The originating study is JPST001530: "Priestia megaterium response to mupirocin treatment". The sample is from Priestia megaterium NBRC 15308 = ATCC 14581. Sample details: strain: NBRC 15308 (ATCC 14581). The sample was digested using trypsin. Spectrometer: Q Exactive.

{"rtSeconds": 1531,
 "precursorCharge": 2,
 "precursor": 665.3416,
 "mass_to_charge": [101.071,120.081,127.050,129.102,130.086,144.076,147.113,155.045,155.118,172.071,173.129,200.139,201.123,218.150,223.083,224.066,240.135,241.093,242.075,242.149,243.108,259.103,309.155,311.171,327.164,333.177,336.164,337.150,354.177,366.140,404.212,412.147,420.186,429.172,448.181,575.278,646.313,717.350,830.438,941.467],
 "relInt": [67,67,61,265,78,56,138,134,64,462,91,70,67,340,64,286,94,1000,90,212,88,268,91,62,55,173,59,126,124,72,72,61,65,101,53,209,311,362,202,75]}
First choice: NGSLQLAAGNADAK
Estimated probability: 99%
Runners-up: n/a
Mods: none
Molecular formula: C54H92N18O21
Theoretical neutral mass: 1328.6684 Da
Precursor error: +0.2 ppm
Intensity explained: 77%
Cleavages seen: 10 of 13
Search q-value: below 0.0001
Protein: Amidase enhancer domain protein (lytB, A0A0B6AHN6)
Location: 641-654
Taxon: Priestia megaterium
Stretches of unproven order: N1-G2, L4-Q5, G9-N10
Interpreted peaks: b3-H2O at 241.093, b2 at 172.071, y8 at 717.350, y2 at 218.150, y7 at 646.313, b3 at 259.103, y1-H2O at 129.102, internal LQ at 242.149, y6 at 575.278, y9 at 830.438, y3 at 333.177, y1 at 147.113, b2-NH3 at 155.045, b4-H2O at 354.177, b3-NH3 at 242.075, internal AGN at 243.108, y1-NH3 at 130.086, y10-NH3 at 941.467, y4 at 404.212, y2-H2O at 200.139, immonium Q at 101.071, y2-NH3 at 201.123, a2 at 144.076